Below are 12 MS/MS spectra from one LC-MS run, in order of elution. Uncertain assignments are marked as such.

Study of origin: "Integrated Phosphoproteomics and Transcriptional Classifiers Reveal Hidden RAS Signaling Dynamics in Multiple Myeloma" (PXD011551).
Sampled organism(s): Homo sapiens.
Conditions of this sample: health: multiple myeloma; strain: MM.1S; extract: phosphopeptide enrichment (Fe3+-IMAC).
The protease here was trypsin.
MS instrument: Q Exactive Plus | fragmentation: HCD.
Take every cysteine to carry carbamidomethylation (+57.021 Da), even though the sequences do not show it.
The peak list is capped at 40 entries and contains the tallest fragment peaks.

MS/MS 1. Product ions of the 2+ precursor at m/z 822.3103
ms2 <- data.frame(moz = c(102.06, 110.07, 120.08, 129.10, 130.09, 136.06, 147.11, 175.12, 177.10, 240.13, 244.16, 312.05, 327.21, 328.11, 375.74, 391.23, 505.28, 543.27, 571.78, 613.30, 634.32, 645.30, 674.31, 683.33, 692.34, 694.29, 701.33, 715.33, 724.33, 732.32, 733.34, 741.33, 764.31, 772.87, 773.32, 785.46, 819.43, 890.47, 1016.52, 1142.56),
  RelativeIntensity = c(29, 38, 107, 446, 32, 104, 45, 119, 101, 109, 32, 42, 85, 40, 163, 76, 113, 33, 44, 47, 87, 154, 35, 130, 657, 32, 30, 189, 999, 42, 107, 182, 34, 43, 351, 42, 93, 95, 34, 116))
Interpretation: TGM[+15.9949]GS[+79.9663]GS[+79.9663]AGKEGGPFK (prob. 75%) or T[+79.9663]GM[+15.9949]GSGS[+79.9663]AGKEGGPFK (prob. 15%) or T[+79.9663]GM[+15.9949]GS[+79.9663]GSAGKEGGPFK (prob. 5%)
Protein's organism: Homo sapiens
Measured neutral mass: 1642.606 Da
Peak assignments for the leading candidate:
* 129.10 = y1-H2O
* 773.32 = precursor-H3PO4(2+)
* 505.28 = y5
* 120.08 = Imm-F
* 890.47 = y9
* 819.43 = y8
* 634.32 = y6
* 391.23 = y3
* 147.11 = y1
* 1016.52 = y11-H3PO4
* 130.09 = y1-NH3
* 694.29 = y14-H3PO4(2+)
* 102.06 = Imm-E

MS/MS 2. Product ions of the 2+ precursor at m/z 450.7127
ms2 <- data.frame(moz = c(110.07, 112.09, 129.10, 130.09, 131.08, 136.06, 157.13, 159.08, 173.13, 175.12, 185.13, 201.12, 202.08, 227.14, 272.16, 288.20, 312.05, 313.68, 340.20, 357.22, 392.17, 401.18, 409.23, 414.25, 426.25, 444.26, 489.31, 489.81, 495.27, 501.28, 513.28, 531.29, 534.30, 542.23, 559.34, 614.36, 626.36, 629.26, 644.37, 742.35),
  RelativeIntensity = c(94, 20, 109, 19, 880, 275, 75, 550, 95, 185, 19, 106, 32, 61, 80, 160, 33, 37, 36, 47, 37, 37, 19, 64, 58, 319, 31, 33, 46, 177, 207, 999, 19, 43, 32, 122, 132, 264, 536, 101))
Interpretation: SALSSS[+79.9663]LR (prob. 90%) or SALSS[+79.9663]SLR (prob. 10%)
Intensity explained: 72%
Protein's organism: Homo sapiens
Measured neutral mass: 899.411 Da
Peak assignments for the leading candidate:
* 531.29 = y5-H3PO4
* 131.08 = a2
* 159.08 = b2
* 644.37 = y6-H3PO4
* 444.26 = y4-H3PO4
* 629.26 = y5
* 175.12 = y1
* 288.20 = y2
* 201.12 = internal-LS
* 742.35 = y6
* 173.13 = internal-LS-CO
* 272.16 = b3
* 157.13 = internal-AL-CO
* 357.22 = y3-H3PO4
* 542.23 = y4
* 112.09 = Imm-R-NH3
* 185.13 = internal-AL

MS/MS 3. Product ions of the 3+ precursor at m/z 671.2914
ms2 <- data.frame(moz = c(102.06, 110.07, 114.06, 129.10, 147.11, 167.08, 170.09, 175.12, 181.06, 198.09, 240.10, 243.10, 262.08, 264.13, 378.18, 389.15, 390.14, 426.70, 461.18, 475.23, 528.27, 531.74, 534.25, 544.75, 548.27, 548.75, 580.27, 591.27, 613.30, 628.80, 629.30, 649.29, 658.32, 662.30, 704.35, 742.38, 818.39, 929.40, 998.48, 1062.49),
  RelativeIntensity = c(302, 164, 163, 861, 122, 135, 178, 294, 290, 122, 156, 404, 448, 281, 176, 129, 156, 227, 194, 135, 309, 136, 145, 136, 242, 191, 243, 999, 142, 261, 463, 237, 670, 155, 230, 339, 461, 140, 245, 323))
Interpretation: NM[+15.9949]QAKS[+79.9663]PPPM[+15.9949]NLGMNNR (prob. 99%)
Intensity explained: 48%
Protein's organism: Homo sapiens
Measured neutral mass: 2010.852 Da
Peak assignments:
* 591.27 = y5
* 818.39 = y7
* 262.08 = b2
* 1062.49 = y9
* 175.12 = y1
* 628.80 = y11(2+)
* 998.48 = y9-CH4SO
* 580.27 = y10(2+)
* 548.27 = y10-CH4SO(2+)
* 704.35 = y6
* 426.70 = b8-H3PO4(2+)
* 461.18 = b4
* 548.75 = b10-H3PO4(2+)
* 378.18 = b7-H3PO4(2+)
* 390.14 = b3
* 534.25 = y4
* 531.74 = y9(2+)
* 475.23 = b9-H3PO4(2+)
* 198.09 = b2-CH4SO

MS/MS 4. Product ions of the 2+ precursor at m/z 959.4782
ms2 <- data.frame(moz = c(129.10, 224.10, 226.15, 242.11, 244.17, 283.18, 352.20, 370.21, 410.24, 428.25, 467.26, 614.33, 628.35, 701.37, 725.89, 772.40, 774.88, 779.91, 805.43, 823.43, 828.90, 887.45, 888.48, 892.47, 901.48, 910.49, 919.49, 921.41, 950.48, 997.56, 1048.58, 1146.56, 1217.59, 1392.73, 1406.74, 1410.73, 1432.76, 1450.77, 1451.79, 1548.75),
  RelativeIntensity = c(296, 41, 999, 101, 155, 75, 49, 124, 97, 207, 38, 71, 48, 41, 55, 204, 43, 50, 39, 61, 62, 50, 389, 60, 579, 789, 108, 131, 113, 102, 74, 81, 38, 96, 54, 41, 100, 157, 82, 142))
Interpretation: SGPKPFSAPKPQTS[+79.9663]PSPK (prob. 75%) or SGPKPFSAPKPQTSPS[+79.9663]PK (prob. 20%)
Protein's organism: Homo sapiens
Measured neutral mass: 1916.942 Da
Peak assignments for the leading candidate:
* 226.15 = y2-H2O
* 910.49 = precursor-H3PO4(2+)
* 129.10 = y1-H2O
* 428.25 = y4
* 772.40 = b8
* 1450.77 = y14-H3PO4
* 244.17 = y2
* 1548.75 = y14
* 921.41 = y8
* 370.21 = b4
* 950.48 = precursor-H2O(2+)
* 997.56 = b10
* 242.11 = b3
* 410.24 = y4-H2O
* 1392.73 = b14-H3PO4
* 1146.56 = y10
* 283.18 = internal-GPK
* 1048.58 = y10-H3PO4
* 614.33 = b6
* 828.90 = b16-H2O(2+)
* 823.43 = y8-H3PO4
* 725.89 = y14-H3PO4(2+)
* 887.45 = y16(2+)
* 352.20 = b4-H2O
* 628.35 = internal-PKPFSA
* 774.88 = y14(2+)
* 224.10 = b3-H2O
* 701.37 = b7
* 1217.59 = y11
* 467.26 = b5

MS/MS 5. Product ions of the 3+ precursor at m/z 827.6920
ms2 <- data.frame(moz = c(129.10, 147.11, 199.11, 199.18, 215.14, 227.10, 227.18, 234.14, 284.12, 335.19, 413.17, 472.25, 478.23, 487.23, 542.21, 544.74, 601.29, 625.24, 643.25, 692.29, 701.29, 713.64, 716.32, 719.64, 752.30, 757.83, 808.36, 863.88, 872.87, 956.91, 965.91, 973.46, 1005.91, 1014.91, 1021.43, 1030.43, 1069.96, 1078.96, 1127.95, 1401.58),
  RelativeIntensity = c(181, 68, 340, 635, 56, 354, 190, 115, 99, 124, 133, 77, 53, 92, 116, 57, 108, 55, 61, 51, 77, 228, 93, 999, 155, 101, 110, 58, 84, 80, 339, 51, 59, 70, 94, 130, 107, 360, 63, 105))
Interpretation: LLPEGEETLES[+79.9663]DDEKDEHTSK (prob. 98%)
Intensity explained: 74%
Protein's organism: Homo sapiens
Measured neutral mass: 2480.054 Da
Peak assignments:
* 199.18 = a2
* 1078.96 = y19-H3PO4(2+)
* 227.10 = internal-PE
* 199.11 = internal-PE-CO
* 965.91 = y17-H3PO4(2+)
* 227.18 = b2
* 129.10 = y1-H2O
* 752.30 = y19(3+)
* 413.17 = internal-PEGE
* 1030.43 = y18-H3PO4(2+)
* 335.19 = y3
* 542.21 = internal-PEGEE
* 234.14 = y2
* 808.36 = y14-H3PO4(2+)
* 601.29 = y5
* 1401.58 = y12-H3PO4
* 757.83 = y13-H3PO4(2+)
* 284.12 = internal-PEG
* 716.32 = y6
* 487.23 = y8(2+)
* 872.87 = y15-H3PO4(2+)
* 472.25 = y4
* 701.29 = y12-H3PO4(2+)
* 1014.91 = y17(2+)
* 147.11 = y1
* 1127.95 = y19(2+)
* 643.25 = internal-PEGEET
* 1005.91 = y17-H2O(2+)
* 544.74 = y9(2+)
* 215.14 = internal-TL
* 478.23 = y8-H2O(2+)
* 973.46 = y8

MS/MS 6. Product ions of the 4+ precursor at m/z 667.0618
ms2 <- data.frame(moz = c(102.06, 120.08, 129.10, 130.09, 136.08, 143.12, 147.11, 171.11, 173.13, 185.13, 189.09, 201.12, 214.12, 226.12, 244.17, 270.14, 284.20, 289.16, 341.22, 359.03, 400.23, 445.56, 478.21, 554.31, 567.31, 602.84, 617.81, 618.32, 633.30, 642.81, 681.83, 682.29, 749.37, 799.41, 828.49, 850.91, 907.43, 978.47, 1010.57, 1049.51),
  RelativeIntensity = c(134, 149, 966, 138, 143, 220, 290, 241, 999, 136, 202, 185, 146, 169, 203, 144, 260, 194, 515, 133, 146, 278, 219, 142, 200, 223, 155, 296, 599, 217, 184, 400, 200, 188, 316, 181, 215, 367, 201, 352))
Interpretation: RAASS[+79.9663]DQLRDNS[+79.9663]PPPAFKPEPPK (prob. 45%) or RAAS[+79.9663]SDQLRDNS[+79.9663]PPPAFKPEPPK (prob. 35%) or RAAS[+79.9663]S[+79.9663]DQLRDNSPPPAFKPEPPK (prob. 10%)
Protein's organism: Homo sapiens
Measured neutral mass: 2664.218 Da
Peak assignments for the leading candidate:
* 129.10 = y1-H2O
* 341.22 = y3
* 682.29 = b12-H3PO4(2+)
* 147.11 = y1
* 171.11 = y3(2+)
* 602.84 = y11(2+)
* 244.17 = y2
* 1010.57 = y9
* 567.31 = y5
* 120.08 = Imm-F
* 554.31 = y10(2+)
* 130.09 = y1-NH3
* 102.06 = Imm-E

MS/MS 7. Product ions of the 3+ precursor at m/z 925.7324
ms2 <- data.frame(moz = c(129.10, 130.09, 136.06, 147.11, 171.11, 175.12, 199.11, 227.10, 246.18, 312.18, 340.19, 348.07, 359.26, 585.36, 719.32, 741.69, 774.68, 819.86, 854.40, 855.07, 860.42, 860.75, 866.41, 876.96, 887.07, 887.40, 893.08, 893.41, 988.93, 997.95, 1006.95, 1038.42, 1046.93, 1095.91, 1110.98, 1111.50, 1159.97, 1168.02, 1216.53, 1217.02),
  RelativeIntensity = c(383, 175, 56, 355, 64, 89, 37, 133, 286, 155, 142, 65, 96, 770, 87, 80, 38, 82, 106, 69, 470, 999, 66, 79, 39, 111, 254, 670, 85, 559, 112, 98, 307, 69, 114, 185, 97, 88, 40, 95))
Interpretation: LGADES[+79.9663]EEEGRRGSLS[+79.9663]NAGDPEIVK (prob. 45%) or LGADESEEEGRRGS[+79.9663]LS[+79.9663]NAGDPEIVK (prob. 25%) or LGADES[+79.9663]EEEGRRGS[+79.9663]LSNAGDPEIVK (prob. 20%)
Protein's organism: Homo sapiens
Measured neutral mass: 2774.175 Da
Peak assignments for the leading candidate:
* 585.36 = y5
* 893.41 = precursor-H3PO4(3+)+i
* 129.10 = y1-H2O
* 147.11 = y1
* 1046.93 = b20-H3PO4(2+)
* 246.18 = y2
* 893.08 = precursor-H3PO4(3+)
* 130.09 = y1-NH3
* 340.19 = internal-PEI
* 1038.42 = b19(2+)
* 1159.97 = b22-H3PO4(2+)
* 359.26 = y3
* 1217.02 = b23-H3PO4(2+)+i
* 1095.91 = b20(2+)
* 171.11 = b2
* 1216.53 = b23-H3PO4(2+)

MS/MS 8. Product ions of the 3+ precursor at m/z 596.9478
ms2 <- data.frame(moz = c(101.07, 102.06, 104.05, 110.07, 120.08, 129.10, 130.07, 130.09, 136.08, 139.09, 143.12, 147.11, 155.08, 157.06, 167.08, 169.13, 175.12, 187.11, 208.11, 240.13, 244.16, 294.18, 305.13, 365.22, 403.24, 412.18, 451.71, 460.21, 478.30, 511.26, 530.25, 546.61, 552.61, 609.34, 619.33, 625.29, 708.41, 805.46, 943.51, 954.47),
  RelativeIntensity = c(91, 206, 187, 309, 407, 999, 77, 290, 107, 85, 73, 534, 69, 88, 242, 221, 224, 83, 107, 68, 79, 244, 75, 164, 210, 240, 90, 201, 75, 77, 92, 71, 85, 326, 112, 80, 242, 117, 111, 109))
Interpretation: EGKDVNSSS[+79.9663]PVMLAFK (prob. 65%) or EGKDVNSS[+79.9663]SPVMLAFK (prob. 25%) or EGKDVNS[+79.9663]SSPVMLAFK (prob. 10%)
Protein's organism: Homo sapiens
Measured neutral mass: 1787.822 Da
Peak assignments for the leading candidate:
* 129.10 = y1-H2O
* 147.11 = y1
* 120.08 = Imm-F
* 609.34 = y5
* 130.09 = y1-NH3
* 294.18 = y2
* 708.41 = y6
* 412.18 = b4-H2O
* 403.24 = y7(2+)
* 102.06 = a1
* 104.05 = Imm-M
* 365.22 = y3
* 805.46 = y7
* 530.25 = y9(2+)
* 511.26 = b5-H2O
* 478.30 = y4

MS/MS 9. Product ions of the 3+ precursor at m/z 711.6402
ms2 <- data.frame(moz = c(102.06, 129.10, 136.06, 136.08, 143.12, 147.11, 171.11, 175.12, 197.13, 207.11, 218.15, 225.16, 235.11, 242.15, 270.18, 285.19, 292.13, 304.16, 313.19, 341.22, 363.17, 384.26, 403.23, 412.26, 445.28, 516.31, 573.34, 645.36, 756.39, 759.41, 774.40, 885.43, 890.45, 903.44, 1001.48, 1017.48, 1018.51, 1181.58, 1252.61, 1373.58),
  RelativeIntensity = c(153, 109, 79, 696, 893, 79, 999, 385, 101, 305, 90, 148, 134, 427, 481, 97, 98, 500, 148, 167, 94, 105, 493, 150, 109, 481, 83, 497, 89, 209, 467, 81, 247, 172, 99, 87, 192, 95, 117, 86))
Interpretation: GLVAAYSGDS[+79.9663]DNEEELVER (prob. 70%) or GLVAAYS[+79.9663]GDSDNEEELVER (prob. 25%)
Protein's organism: Homo sapiens
Measured neutral mass: 2131.899 Da
Peak assignments for the leading candidate:
* 171.11 = b2
* 143.12 = a2
* 136.08 = Imm-Y
* 304.16 = y2
* 645.36 = y5
* 403.23 = y3
* 516.31 = y4
* 270.18 = b3
* 774.40 = y6
* 175.12 = y1
* 207.11 = internal-AY-CO
* 903.44 = y7
* 341.22 = b4
* 102.06 = Imm-E
* 412.26 = b5
* 235.11 = internal-AY
* 384.26 = a5
* 756.39 = y6-H2O
* 1017.48 = y8
* 1373.58 = y12-H3PO4
* 885.43 = y7-H2O
Further peaks fit a co-eluting peptide: AVAYQMWQNLAK, 2+, precursor 711.87. Ions: y1 147.11, y2 218.15, b3 242.15, y4 445.28, y5 573.34, y6 759.41, y7 890.45, y8 1018.51, y9 1181.58, y10 1252.61

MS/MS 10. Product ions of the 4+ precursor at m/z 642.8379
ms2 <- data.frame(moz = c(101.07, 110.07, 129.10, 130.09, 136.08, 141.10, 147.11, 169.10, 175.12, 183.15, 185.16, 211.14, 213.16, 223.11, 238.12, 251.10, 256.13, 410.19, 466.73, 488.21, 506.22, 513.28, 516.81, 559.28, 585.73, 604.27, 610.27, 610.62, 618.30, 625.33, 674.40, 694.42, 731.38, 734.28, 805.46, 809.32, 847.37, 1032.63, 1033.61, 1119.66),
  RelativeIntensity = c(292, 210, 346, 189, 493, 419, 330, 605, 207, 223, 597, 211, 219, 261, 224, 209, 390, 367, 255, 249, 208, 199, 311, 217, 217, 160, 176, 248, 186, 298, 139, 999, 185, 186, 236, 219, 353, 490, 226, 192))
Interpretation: TS[+79.9663]SIHQLIAPASYSPIQPHSLIK (prob. 45%) or TSS[+79.9663]IHQLIAPASYSPIQPHSLIK (prob. 30%) or T[+79.9663]SSIHQLIAPASYSPIQPHSLIK (prob. 10%)
Protein's organism: Homo sapiens
Measured neutral mass: 2567.322 Da
Peak assignments for the leading candidate:
* 694.42 = y6
* 136.08 = Imm-Y
* 1032.63 = y9
* 256.13 = internal-PAS
* 847.37 = b7
* 129.10 = y1-H2O
* 147.11 = y1
* 516.81 = y9(2+)
* 101.07 = Imm-Q
* 805.46 = y7-NH3
* 238.12 = internal-PAS-H2O
* 110.07 = Imm-H
* 506.22 = internal-PASYS
* 513.28 = y14(3+)
* 1119.66 = y10
* 130.09 = y1-NH3
* 734.28 = b6

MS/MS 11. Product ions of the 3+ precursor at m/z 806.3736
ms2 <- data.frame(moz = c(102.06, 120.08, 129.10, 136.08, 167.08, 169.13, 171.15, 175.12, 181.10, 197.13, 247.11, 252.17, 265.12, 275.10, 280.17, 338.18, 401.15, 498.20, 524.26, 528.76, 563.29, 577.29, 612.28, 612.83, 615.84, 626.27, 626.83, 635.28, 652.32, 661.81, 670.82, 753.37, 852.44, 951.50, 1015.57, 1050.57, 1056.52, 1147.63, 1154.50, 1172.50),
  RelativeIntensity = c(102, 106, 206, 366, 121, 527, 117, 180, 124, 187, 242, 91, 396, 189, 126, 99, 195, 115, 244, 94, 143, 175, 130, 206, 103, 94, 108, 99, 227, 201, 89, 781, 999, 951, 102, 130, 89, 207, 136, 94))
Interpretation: EYGS[+79.9663]PLKAYT[+79.9663]PVVVTQWYR (prob. 95%)
Intensity explained: 65%
Protein's organism: Homo sapiens
Measured neutral mass: 2416.099 Da
Peak assignments:
* 852.44 = y6
* 951.50 = y7
* 753.37 = y5
* 169.13 = internal-PV-CO
* 265.12 = a2
* 136.08 = Imm-Y
* 524.26 = y3
* 652.32 = y4
* 1147.63 = y9
* 275.10 = b2-H2O
* 197.13 = internal-PV
* 175.12 = y1
* 1050.57 = y8
* 615.84 = y10-H3PO4(2+)
* 102.06 = a1
* 338.18 = y2
* 1172.50 = b10-H3PO4

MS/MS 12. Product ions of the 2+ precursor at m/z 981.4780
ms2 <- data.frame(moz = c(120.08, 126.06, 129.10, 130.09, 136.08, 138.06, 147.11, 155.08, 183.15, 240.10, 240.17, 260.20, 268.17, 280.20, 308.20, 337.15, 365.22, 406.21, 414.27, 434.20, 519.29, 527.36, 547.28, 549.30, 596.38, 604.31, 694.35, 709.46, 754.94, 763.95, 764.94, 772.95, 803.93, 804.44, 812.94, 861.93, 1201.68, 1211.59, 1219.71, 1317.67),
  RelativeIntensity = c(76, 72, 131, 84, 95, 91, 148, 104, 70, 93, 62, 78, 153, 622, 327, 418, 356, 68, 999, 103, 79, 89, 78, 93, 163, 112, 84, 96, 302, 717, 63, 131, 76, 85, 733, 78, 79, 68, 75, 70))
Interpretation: [-17.0265]-QQPPLGPS[+79.9663]SSLLS[+79.9663]LPGLK (prob. 40%) or [-17.0265]-QQPPLGPSS[+79.9663]SLLS[+79.9663]LPGLK (prob. 30%) or [-17.0265]-QQPPLGPSSS[+79.9663]LLS[+79.9663]LPGLK (prob. 30%)
Protein's organism: Homo sapiens
Measured neutral mass: 1960.941 Da
Peak assignments for the leading candidate:
* 414.27 = y4
* 812.94 = y16-H3PO4(2+)
* 337.15 = b3
* 365.22 = internal-PPLG
* 308.20 = internal-PPL
* 596.38 = y6-H3PO4
* 268.17 = internal-PLG
* 147.11 = y1
* 129.10 = y1-H2O
* 604.31 = b6
* 155.08 = internal-GP
* 434.20 = b4
* 709.46 = y7-H3PO4
* 240.10 = b2
* 527.36 = y5
* 694.35 = y6
* 130.09 = y1-NH3
* 519.29 = a5
* 260.20 = y2
* 547.28 = b5
* 861.93 = y16(2+)
* 406.21 = a4